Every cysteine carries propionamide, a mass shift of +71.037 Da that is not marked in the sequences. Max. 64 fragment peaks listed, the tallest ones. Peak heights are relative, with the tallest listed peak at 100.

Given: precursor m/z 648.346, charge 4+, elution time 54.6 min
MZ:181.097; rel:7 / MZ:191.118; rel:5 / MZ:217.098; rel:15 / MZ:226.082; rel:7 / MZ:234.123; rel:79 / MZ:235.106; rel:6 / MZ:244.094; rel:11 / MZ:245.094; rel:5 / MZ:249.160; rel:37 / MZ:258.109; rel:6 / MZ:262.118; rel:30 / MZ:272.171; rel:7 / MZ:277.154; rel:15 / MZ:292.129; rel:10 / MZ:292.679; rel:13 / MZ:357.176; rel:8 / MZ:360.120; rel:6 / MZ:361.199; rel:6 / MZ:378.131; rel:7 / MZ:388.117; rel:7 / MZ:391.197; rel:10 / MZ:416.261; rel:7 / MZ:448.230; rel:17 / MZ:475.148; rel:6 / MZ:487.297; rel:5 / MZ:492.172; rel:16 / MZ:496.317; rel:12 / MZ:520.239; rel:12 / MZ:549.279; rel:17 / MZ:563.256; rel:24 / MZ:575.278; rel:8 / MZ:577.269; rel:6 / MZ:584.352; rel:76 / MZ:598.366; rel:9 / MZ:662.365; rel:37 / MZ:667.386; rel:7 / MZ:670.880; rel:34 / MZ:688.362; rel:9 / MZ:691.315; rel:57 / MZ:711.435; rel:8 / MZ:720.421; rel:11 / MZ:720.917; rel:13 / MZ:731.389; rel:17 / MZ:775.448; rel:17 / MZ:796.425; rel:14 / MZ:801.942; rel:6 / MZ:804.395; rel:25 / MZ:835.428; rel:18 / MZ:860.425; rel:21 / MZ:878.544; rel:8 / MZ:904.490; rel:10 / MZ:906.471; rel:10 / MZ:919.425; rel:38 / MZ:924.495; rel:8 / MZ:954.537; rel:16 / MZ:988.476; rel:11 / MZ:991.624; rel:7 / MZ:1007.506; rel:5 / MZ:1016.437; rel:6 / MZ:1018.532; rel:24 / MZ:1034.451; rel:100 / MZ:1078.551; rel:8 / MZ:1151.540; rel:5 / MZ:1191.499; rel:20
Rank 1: KLKPNPSLIFSDVYQEM(ox)PAQLR (90%)
Mods: oxidation on M17
Chemical formula: C117H188N30O34S
Theoretical neutral mass: 2589.3625 Da
Bond coverage: 10 of 21
Source protein: 2-oxoisovalerate dehydrogenase subunit alpha, mitochondrial (BCKDHA, P11178)
Measured neutral mass: 2589.355 Da
Residues whose order the peaks leave open: K1-L8, F10-D12, Q20-R22
Explained peaks:
mz,ion
584.35,y5
662.37,b12-NH3++
670.88,b12++
860.43,y7
731.39,y6
796.43,y7-CH4SO
720.92,b13++ isotope
292.68,y5++
520.24,int(VYQE)
496.32,b9++
720.42,b13++
988.48,y8
391.20,int(VYQ)
878.54,b8
667.39,y6-CH4SO
991.62,b9
416.26,y3
801.94,b14++
487.30,y4
1151.54,y9
Probable second peptide in the scan: NFDDIQDSWR, 2+, precursor 648.28. Ions: b2 262.12, y2 361.20, y3 448.23, b4 492.17, y4 563.26, y5 691.32, y6 804.40, y7 919.43, y8 1034.45

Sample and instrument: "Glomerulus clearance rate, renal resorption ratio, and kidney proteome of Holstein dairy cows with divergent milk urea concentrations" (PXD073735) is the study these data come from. The sample was prepared from Bos taurus. Conditions of this sample: strain: German Holstein; material: kidney cortex and medulla; medium: total mixed ration, 15% crude protein. Peptides were generated by digestion with trypsin. Measured on Q Exactive HF.